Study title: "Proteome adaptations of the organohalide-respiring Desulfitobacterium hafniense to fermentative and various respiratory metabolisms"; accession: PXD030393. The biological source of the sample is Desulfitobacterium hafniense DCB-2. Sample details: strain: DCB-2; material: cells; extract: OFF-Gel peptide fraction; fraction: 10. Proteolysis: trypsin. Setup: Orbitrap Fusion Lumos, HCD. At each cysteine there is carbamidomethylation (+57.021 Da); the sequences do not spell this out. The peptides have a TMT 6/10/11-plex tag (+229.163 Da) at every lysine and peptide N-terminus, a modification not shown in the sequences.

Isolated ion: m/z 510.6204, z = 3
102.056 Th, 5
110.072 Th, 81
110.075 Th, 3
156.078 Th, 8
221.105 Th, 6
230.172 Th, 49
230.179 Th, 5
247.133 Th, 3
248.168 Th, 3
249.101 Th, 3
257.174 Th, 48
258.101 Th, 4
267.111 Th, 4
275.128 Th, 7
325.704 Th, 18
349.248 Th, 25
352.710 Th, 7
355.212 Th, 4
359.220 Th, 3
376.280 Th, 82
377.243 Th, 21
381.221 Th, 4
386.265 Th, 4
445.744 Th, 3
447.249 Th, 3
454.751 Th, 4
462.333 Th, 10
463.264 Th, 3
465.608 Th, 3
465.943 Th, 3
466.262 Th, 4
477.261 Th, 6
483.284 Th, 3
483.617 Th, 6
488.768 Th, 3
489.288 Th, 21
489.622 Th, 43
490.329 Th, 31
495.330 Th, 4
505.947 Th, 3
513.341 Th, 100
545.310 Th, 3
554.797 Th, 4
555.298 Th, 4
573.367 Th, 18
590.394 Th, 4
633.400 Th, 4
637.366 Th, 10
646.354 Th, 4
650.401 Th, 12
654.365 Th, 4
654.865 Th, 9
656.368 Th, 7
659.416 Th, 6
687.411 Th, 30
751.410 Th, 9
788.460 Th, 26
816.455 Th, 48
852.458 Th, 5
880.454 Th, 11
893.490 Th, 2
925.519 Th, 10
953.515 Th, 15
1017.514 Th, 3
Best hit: FLM[Oxidation]NEHHK (99%)
Chemical formula: C63[13C]8H110N16[15N]2O17S
Calculated mass: 1528.8226 Da
Matched intensity: 76%
Backbone bonds with an ion: 7 of 7
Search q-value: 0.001
From protein: Radical SAM domain protein (Dhaf_4341, B8FUS6)
Residues: 579-586
Taxon: Desulfitobacterium hafniense
Fragment matches:
m/z 102.056: imm E
m/z 110.072: imm H
m/z 230.172: whole tag
m/z 247.133: internal HH-CO
m/z 249.101: internal EH-H2O
m/z 257.174: y2++
m/z 267.111: internal EH
m/z 275.128: internal HH
m/z 325.704: y3++
m/z 349.248: a1+
m/z 376.280: y1+
m/z 377.243: b1+
m/z 381.221: y4-H2O++
m/z 447.249: y5++
m/z 462.333: a2+
m/z 489.288: precursor-CH4SO+++
m/z 490.329: b2+
m/z 495.330: y2-H2O+
m/z 513.341: y2+
m/z 573.367: b3-CH4SO+
m/z 637.366: b3+
m/z 650.401: y3+
m/z 687.411: b4-CH4SO+
m/z 751.410: b4+
m/z 816.455: b5-CH4SO+
m/z 852.458: a5+
m/z 880.454: b5+
m/z 893.490: y5+
m/z 953.515: b6-CH4SO+
m/z 1017.514: b6+